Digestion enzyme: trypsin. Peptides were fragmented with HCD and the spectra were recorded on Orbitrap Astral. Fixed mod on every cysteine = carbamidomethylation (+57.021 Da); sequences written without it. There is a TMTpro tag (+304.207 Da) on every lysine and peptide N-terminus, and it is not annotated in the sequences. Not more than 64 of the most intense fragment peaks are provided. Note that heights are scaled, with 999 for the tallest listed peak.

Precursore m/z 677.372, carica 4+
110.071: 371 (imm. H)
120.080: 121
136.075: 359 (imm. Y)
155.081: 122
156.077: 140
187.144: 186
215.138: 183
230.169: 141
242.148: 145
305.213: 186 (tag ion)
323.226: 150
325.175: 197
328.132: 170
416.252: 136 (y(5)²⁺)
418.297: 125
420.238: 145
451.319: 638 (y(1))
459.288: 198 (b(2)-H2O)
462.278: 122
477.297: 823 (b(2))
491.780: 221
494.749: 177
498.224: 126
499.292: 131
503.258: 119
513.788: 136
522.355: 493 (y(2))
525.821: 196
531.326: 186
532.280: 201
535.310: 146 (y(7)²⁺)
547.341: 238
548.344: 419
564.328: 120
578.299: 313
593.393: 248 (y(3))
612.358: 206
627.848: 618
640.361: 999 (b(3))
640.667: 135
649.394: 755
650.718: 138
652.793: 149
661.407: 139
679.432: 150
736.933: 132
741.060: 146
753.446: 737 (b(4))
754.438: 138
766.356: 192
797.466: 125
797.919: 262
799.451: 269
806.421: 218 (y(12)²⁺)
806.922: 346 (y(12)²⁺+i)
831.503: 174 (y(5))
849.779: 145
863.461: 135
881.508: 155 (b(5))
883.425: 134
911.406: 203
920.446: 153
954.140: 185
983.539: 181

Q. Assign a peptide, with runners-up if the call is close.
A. ATYIQTIEEGINTHTHAAK
Match probability: 99%